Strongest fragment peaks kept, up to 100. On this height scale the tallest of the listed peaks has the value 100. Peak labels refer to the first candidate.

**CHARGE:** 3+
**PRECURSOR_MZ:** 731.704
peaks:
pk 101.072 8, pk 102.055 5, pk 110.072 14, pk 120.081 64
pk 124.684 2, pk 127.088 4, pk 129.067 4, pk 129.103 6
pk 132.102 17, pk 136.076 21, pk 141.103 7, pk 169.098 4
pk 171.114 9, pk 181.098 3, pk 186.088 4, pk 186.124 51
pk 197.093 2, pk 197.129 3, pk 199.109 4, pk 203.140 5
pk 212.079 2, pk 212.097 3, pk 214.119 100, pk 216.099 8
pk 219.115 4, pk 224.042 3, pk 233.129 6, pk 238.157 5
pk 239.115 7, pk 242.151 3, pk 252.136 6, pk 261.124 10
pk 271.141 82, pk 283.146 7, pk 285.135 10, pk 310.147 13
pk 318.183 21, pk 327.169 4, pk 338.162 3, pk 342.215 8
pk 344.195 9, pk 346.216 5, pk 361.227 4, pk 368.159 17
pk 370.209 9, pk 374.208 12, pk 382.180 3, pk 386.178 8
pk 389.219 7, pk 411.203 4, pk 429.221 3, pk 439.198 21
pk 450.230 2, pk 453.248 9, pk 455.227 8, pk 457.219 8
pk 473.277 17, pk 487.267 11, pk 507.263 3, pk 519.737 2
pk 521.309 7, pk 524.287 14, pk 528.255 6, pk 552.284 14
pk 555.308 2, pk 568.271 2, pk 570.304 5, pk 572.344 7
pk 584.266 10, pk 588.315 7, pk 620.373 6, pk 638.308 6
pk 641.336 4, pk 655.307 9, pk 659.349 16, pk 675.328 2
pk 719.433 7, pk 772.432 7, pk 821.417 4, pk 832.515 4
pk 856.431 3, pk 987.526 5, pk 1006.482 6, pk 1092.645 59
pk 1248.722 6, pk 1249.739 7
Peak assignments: 120.08 [imm. F]; 136.08 [imm. Y]; 439.20 [int(GFYA)]; 318.18 [b3]; 132.10 [y1]; 368.16 [int(GFY)]; 659.35 [y6]; 524.29 [a5]; 552.28 [b5]; 110.07 [imm. H]; 487.27 [y4]; 584.27 [int(PTAGQE)]; 171.11 [b2]; 457.22 [int(ATHF)]; 101.07 [imm. Q]; 455.23 [int(PTAGQ)]; 588.32 [y5]; 772.43 [y7]; 1006.48 [b10]; 987.53 [y9]; 570.30 [y5-H2O]; 102.06 [imm. E]; 203.14 [y2]; 641.34 [y6-H2O]; 327.17 [int(PTAG)]; 821.42 [b8]; 382.18 [int(FYA)]
Match: LGFYAPTAGQEASQIATHFAL
Est. probability: 99%
Formula: C101H149N25O30; Matched intensity: 35%; Cleavages seen: 12 of 20; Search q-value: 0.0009; Protein: Pyruvate dehydrogenase E1 component subunit alpha (pdhA, P21881); Termini: one end was not made by the enzyme; Residues whose order the peaks leave open: L1-G2, Y4-A5, P6-A8, G9-Q10, E11-A12, S13-Q14, H18-F19

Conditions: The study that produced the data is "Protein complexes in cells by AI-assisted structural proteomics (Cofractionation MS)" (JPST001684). Species of origin: Bacillus subtilis subsp. subtilis str. 168. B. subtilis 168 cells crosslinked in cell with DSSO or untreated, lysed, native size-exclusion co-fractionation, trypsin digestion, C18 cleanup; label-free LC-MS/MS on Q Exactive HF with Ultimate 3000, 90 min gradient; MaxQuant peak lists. The sample: strain: 168. Enzyme used for proteolysis: trypsin.